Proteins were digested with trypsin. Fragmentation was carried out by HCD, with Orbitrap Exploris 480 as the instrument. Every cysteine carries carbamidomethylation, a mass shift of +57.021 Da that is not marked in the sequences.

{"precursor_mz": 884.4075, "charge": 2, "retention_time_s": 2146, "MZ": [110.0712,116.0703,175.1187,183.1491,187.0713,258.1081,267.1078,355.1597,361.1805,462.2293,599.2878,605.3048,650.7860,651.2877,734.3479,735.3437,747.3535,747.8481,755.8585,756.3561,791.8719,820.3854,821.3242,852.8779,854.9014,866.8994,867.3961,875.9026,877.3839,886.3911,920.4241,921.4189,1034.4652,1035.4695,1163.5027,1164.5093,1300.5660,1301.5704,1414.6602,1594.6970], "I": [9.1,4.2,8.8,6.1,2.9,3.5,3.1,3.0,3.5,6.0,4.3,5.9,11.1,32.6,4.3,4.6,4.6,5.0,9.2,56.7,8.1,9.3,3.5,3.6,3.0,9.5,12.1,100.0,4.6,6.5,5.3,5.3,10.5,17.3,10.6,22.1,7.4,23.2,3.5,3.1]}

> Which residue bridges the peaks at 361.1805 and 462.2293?
Peak-to-peak difference 101.0488; matches threonine (T), residue mass 101.0477.

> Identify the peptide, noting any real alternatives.
* EGAPIHENYGTHTGER (0.99)

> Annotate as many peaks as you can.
{"H immonium": 110.07, "y1": 175.12, "b2": 187.07, "b3": 258.11, "internal-HE": 267.11, "b4": 355.16, "y3": 361.18, "y4": 462.23, "y5": 599.29, "b6": 605.30, "y11++": 650.79, "b7": 734.35, "y13++": 755.86, "prec-NH3++": 875.90, "y8": 920.42, "y9": 1034.47, "y10": 1163.50, "y11": 1300.57}

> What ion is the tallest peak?
m/z 875.9026 is due to prec-NH3++, that is, the whole peptide after loss of ammonia.